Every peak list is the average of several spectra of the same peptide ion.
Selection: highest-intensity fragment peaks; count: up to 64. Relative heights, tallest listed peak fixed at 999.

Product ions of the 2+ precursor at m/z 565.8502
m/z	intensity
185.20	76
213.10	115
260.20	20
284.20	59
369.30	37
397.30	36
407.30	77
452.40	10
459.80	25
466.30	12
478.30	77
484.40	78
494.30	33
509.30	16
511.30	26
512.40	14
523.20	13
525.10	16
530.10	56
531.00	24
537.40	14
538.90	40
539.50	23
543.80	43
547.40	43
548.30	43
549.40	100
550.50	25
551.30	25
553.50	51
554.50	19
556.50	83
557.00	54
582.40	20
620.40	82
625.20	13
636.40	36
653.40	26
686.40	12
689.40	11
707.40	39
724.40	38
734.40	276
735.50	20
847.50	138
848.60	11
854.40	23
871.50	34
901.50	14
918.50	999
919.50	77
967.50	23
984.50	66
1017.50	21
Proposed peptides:
* IVALNAAAFLK (near certain, 99%)
Mods: none
Calculated monoisotopic mass: 1129.6859 Da
Bonds covered: 9 of 10
Source protein: rRNA 2'-O-methyltransferase fibrillarin (fib1, P35551)
Protein positions: 233-243
Taxon: Schizosaccharomyces pombe
Order not shown by the fragments: I1-V2
Ion assignments:
y_9	918.50
y_7	734.40
y_8	847.50
b_2	213.10
y_5	549.40
p-H2O++	556.50
y_6	620.40
y_9 13C	919.50
y_4	478.30
y_3	407.30
a_2	185.20
b_10	984.50
b_3	284.20
b_8-NH3	707.40
b_8	724.40
a_4	369.30
b_4	397.30
b_7-NH3	636.40
b_9	871.50
b_5-NH3	494.30
b_5	511.30
b_7	653.40
y_5 13C	550.50
y_9++	459.80
b_9-NH3	854.40
b_10-NH3	967.50
b_6	582.40
y_2	260.20
y_7 13C	735.50
y_8 13C	848.60

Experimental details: Organism: Schizosaccharomyces pombe. Frag. method: CID. Fragment m/z values are accurate only to about 0.5.